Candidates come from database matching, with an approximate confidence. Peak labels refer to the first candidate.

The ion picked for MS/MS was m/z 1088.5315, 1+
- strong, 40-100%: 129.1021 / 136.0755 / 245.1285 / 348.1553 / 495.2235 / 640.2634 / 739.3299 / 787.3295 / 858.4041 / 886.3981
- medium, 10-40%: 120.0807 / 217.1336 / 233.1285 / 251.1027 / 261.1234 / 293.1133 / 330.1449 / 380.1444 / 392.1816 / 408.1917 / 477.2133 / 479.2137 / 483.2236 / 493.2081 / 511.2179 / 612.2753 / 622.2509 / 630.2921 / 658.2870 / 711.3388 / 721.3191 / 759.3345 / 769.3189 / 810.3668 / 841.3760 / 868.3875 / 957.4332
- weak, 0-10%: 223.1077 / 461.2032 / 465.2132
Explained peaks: 787.3295 is b6+; 640.2634 is int. PYSYE; 136.0755 is Y immonium; 886.3981 is b7+; 739.3299 is int. PYSYEV; 858.4041 is a7+; 348.1553 is int. PYS; 245.1285 is b2+; 495.2235 is b4+; 630.2921 is a5+; 120.0807 is F immonium; 408.1917 is b3+; 759.3345 is a6+; 330.1449 is int. PYS-H2O; 261.1234 is int. PY; 217.1336 is a2+; 233.1285 is int. PY-CO; 380.1444 is int. SYE; 477.2133 is b4-H2O+; 957.4332 is b8+; 658.2870 is b5+; 511.2179 is int. PYSY; 769.3189 is b6-H2O+; 251.1027 is int. YS; 293.1133 is int. YE; 479.2137 is int. SYEV; 392.1816 is int. YEV; 868.3875 is b7-H2O+; 223.1077 is int. YS-CO
Leading candidate: FPYSYEVAL
Reliability: confident
Modifications: none | Calculated monoisotopic mass: 1087.5226 Da | Matched intensity: 83% | Cleavages seen: 7 of 8 | Protein match: Fibronectin type III domain-containing protein 3B (FNDC3B, Q53EP0) | Organism: Homo sapiens | Residues whose order the peaks leave open: F1-P2

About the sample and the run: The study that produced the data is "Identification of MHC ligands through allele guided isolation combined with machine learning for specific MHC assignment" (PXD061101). The biological material was derived from Homo sapiens. The samples were not digested with a protease. The instrument was Q Exactive, and the fragmentation method was HCD.